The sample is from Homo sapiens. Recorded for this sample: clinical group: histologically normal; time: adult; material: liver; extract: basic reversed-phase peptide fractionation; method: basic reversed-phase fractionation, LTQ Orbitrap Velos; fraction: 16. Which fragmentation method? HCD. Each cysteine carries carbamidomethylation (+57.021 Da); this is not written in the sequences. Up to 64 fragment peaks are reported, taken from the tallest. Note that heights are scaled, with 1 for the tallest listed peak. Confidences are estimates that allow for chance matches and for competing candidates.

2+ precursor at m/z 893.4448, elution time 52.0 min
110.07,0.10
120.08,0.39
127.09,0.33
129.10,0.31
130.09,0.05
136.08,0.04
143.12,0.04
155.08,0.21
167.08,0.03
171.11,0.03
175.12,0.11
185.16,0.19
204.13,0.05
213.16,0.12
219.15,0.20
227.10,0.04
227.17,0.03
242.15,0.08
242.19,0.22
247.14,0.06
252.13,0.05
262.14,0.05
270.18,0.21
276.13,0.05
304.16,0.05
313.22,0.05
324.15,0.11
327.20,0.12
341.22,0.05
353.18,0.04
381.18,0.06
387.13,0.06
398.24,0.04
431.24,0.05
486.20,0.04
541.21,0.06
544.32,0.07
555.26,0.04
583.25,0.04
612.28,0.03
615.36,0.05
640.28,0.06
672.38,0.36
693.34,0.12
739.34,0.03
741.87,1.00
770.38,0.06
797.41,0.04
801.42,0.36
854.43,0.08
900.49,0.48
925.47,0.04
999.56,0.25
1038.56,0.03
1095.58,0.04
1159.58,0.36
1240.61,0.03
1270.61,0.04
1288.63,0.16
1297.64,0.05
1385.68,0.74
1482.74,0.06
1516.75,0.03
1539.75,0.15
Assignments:
| m/z | ion |
|---|---|
| 175.12 | y1 |
| 431.24 | y4 |
| 544.32 | y5 |
| 615.36 | y6 |
| 672.38 | y7 |
| 801.42 | y8 |
| 900.49 | y9 |
| 999.56 | y10 |
| 1159.58 | y11 |
| 1288.63 | y12 |
| 1385.68 | y13 |
| 693.34 | y13++ |
| 1482.74 | y14 |
| 741.87 | y14++ |
| 1539.75 | y15 |
| 770.38 | y15++ |
| 247.14 | b2 |
| 304.16 | b3 |
| 1270.61 | y12-H2O |
| 219.15 | a2 |
| 127.09 | GP-CO internal |
| 155.08 | GP internal |
| 227.10 | PE internal |
| 242.15 | GAL internal |
| 252.13 | GPP internal |
| 324.15 | PPE internal |
| 381.18 | GPPE internal |
| 387.13 | PEC internal |
| 486.20 | PECV internal |
| 583.25 | PPECV internal |
| 120.08 | Imm-F |
Best match: FVGPPECVVEGALNAAR
Reliability: very high
Not ruled out: nothing close
PTMs: only the fixed ones; Calculated mass: 1784.8880 Da; Precursor error: -7.2 ppm; Intensity explained: 72%; Cleavages seen: 13 of 16; Source protein: Formimidoyltransferase-cyclodeaminase (FTCD, O95954); Species: Homo sapiens; Measured neutral mass: 1784.875 Da; Stretches of unproven order: F1-V2, N14-A16